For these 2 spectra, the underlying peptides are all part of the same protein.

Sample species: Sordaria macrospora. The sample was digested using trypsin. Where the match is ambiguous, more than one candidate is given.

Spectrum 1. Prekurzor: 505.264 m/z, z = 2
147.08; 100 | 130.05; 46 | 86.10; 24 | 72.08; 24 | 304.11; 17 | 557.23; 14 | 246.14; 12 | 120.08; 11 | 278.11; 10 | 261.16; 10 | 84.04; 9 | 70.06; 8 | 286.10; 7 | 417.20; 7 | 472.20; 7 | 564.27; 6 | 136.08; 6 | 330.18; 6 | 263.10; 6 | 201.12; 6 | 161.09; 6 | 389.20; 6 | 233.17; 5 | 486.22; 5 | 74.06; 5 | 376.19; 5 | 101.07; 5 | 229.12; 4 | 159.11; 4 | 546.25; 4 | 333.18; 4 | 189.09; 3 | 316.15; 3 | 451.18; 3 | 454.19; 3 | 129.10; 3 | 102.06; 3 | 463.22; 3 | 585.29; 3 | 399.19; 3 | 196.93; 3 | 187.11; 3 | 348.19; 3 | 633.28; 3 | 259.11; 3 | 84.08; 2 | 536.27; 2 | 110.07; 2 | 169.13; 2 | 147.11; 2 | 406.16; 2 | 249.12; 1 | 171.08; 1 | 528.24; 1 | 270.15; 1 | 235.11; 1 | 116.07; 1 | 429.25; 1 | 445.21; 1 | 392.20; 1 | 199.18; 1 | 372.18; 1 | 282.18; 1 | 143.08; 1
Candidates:
  TSDIFLSVQ (99%)
What each peak is:
y1: 147.08
y2: 246.14
y3: 333.18
b2: 189.09
b3: 304.11
b4: 417.20
b5: 564.27
y1-NH3: 130.05
y2-NH3: 229.12
y3-NH3: 316.15
b2-H2O: 171.08
b3-H2O: 286.10
b4-H2O: 399.19
b5-H2O: 546.25
a1: 74.06
a2: 161.09
a4: 389.20
a5: 536.27
internal SV-CO: 159.11
internal SV: 187.11
internal LS: 201.12
internal IF-CO: 233.17
internal IF: 261.16
internal FLS-H2O: 330.18
internal FLS: 348.19
internal DIF: 376.19
internal SDIF: 463.22
imm V: 72.08
imm Q-NH3: 84.04
imm L/I: 86.10
imm Q: 101.07
imm F: 120.08

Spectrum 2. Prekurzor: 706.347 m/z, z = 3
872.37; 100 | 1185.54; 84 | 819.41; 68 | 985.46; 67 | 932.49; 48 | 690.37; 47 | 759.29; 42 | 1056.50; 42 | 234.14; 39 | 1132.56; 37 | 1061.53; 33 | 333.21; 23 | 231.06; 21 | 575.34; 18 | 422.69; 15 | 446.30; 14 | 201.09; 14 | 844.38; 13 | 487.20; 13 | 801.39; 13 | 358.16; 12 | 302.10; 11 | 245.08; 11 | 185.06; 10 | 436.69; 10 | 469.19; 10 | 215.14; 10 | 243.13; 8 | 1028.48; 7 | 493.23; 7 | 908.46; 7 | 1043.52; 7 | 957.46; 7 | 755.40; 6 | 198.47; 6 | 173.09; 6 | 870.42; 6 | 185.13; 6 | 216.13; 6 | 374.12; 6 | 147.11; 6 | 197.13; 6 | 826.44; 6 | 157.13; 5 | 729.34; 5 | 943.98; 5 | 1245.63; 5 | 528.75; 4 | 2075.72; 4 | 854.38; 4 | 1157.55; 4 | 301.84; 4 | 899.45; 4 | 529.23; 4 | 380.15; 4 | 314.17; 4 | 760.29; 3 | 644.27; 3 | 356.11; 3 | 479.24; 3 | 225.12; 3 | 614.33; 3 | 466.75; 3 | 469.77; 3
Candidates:
  N[Deamidated]DAADRDILAELEDELVSK (95%)
What each peak is:
y1: 147.11
y2: 234.14
y3: 333.21
y4: 446.30
y5: 575.34
y6: 690.37
y7: 819.41
y8: 932.49
y8(2+): 466.75
y9: 1061.53
y10: 1132.56
y16(2+): 908.46
y17(2+): 943.98
b2: 231.06
b3: 302.10
b6: 644.27
b7: 759.29
b7(2+): 380.15
b8: 872.37
b8(2+): 436.69
b9: 985.46
b9(2+): 493.23
b10: 1056.50
b10(2+): 528.75
b11: 1185.54
y2-H2O: 216.13
y4-NH3(2+): 215.14
y7-H2O: 801.39
y9-H2O: 1043.52
y11-H2O(2+): 614.33
y16-H2O(2+): 899.45
b4-NH3: 356.11
a8: 844.38
a9: 957.46
a11: 1157.55
internal LA-CO: 157.13
internal AE-CO: 173.09
internal LA: 185.13
internal AE: 201.09
internal EL-H2O: 225.12
internal EL: 243.13
internal ED: 245.08
internal LAE: 314.17
internal LED: 358.16
internal EDE: 374.12
internal ELED: 487.20

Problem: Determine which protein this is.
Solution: Maintenance of telomere capping protein 1 (SMACR_00555, A0A8S9A306).

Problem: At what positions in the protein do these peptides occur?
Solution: NDAADRDILAELEDELVSK (108-126), TSDIFLSVQ (416-424).

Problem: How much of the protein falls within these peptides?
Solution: They cover 28 of 587 residues (5%).